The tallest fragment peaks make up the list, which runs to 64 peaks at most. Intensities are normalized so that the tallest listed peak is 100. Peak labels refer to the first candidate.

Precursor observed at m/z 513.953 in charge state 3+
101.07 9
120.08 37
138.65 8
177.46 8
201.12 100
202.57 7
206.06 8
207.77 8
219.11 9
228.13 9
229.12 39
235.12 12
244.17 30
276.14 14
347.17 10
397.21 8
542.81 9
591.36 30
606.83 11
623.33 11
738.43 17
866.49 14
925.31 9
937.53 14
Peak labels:
244.17  y2
591.36  y5
738.43  y6
866.49  y7
937.53  y8
542.81  y9++
606.83  y11++
229.12  b2
201.12  a2
219.11  internal AF
228.13  internal VGA
235.12  internal PH
276.14  internal QF
101.07  imm(Q)
120.08  imm(F)
Best hit: DLVGAFAQFPHLPK, 0.99
Chemical formula: C74H110N18O18 | Share of listed intensity explained: 82% | Backbone bonds with an ion: 8 of 13 | Protein: DUF499 domain-containing protein (GFC01_12375, A0A6N7ISI3) | Measured neutral mass: 1538.837 Da

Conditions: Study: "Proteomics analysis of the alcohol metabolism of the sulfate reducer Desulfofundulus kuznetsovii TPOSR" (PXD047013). Sample organism: Desulfofundulus sp. TPOSR. Sample details: strain: TPOSR (DSM 110707); genome: GCF_011393055.1; material: cells; treatment: lactate (20 mM) as electron donor; time: mid-exponential phase. Protease used: trypsin. Mass spectrometer Orbitrap Exploris 480, fragmentation HCD.